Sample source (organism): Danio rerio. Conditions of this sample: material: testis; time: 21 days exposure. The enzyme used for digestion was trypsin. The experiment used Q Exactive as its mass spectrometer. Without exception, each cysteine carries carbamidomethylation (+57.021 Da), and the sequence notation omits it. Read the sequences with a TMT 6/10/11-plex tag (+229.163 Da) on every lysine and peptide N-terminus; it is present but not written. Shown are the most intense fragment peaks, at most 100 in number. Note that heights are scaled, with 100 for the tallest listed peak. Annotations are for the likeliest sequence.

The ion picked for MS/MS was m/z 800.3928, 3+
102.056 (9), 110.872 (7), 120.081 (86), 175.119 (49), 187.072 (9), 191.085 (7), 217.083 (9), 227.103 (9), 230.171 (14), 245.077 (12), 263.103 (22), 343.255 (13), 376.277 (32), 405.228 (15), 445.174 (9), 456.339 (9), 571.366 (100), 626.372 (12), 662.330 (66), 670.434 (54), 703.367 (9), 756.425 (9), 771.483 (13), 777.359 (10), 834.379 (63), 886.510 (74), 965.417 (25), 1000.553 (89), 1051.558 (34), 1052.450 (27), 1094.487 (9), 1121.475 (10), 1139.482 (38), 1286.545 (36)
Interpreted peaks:
y1 +R 175.12
y3 +MV 405.23
y6 +AGE 662.33
y7 +D 777.36
y8 +G 834.38
y9 +M 965.42
y10 +S 1052.45
y11 +S 1139.48
y12 +F 1286.55
b1 +I 343.26
b2 +L 456.34
b3 +D 571.37
b4 +V 670.43
b5 +T 771.48
b6 +D 886.51
b7 +N 1000.55
y11-H2O 1121.48
internal-DA 187.07
internal-TD 217.08
immonium E 102.06
immonium F 120.08
tag ion 230.17
Potential peptides:
* ILDVTDNIFSSMGDAGEMVR, 99%
Modified residues: only the fixed ones | Calculated mass: 2398.1711 Da | Error: -6.1 ppm | Bond coverage: 16 of 19 | Taxon: Danio rerio | Precursor neutral mass: 2398.157 Da | Order not shown by the fragments: A15-E17, M18-V19